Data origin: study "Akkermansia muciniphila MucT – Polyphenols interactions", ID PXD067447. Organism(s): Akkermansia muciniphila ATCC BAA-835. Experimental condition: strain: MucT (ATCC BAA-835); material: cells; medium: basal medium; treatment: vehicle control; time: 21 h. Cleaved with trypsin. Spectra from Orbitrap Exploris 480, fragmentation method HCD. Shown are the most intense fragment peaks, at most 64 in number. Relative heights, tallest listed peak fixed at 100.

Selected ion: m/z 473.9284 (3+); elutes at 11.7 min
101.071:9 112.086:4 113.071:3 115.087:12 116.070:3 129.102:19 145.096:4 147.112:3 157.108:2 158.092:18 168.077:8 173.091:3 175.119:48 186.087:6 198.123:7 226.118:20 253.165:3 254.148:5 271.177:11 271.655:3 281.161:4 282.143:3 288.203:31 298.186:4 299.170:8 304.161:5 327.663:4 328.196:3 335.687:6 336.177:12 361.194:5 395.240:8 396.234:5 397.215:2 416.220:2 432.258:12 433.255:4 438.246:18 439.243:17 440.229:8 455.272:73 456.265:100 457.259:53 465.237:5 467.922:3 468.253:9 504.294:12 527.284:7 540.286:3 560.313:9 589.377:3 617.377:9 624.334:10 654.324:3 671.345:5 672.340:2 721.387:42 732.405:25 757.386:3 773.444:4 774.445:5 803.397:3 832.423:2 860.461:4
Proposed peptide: LRYALDQQKER
ID confidence: 99%
PTMs: none | Molecular formula: C61H102N20O19 | Calculated monoisotopic mass: 1418.7630 Da | Precursor error: +0.3 ppm | Backbone bonds with an ion: 8 of 10 | Source protein: HlyD family efflux transporter periplasmic adaptor subunit (Amuc_0694, B2UPZ6) | Organism: Akkermansia muciniphila
Annotated peaks:
ion	m/z
Imm-Q	101.071
Imm-R-NH3	112.086
y1-H2O	157.108
y1-NH3	158.092
y1	175.119
b2-NH3	253.165
y4-H2O(2+)	271.655
y2	304.161
y5-H2O(2+)	335.687
y5-NH3(2+)	336.177
y3	432.258
b3	433.255
precursor-H2O(3+)	467.922
precursor-NH3(3+)	468.253
b4	504.294
y4	560.313
b5	617.377
y5-NH3	671.345
b6	732.405
y6	803.397
b7	860.461